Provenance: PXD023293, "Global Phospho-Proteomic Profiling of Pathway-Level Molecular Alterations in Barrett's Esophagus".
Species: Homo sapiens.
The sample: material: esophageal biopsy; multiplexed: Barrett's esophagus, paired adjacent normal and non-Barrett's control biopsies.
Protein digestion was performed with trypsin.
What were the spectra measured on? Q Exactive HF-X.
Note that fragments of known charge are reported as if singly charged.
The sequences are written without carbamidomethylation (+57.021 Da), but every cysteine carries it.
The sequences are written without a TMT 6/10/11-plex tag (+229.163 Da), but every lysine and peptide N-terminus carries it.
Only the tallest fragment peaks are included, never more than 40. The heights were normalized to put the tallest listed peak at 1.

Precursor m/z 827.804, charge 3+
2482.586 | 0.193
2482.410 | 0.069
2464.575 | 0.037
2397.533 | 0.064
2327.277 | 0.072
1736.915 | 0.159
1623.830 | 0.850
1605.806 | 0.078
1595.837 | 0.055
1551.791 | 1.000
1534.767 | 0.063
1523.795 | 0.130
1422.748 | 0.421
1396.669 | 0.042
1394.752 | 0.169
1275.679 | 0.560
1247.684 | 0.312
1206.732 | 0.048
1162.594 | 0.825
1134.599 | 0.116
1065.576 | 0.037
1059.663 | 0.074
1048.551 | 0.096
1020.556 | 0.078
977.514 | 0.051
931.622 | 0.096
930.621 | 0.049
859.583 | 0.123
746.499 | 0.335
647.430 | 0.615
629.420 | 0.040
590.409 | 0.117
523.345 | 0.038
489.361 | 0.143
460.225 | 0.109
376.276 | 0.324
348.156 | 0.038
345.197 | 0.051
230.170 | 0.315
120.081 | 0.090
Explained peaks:
y1+	376.276
y2+	489.361
y3+	590.409
y4+	647.430
y5+	746.499
y6+	859.583
y7+	930.621
y8+	1059.663
y9+	1206.732
b1+	345.197
b2+	460.225
b4+	977.514
b5+	1048.551
b6+	1162.594
b7+	1275.679
b8+	1422.748
b9+	1551.791
y4-H2O+	629.420
b9-NH3+	1534.767
b10-NH3+	1605.806
a5+	1020.556
a6+	1134.599
a7+	1247.684
a8+	1394.752
a9+	1523.795
int FEA	348.156
imm(F)	120.081
tag ion	230.170
Proposed peptide: DDKCANLFEALVGTLK (confident, 99%)
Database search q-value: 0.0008; Protein's organism: Homo sapiens; Precursor neutral mass: 2480.390 Da; Residues whose order the peaks leave open: K3-C4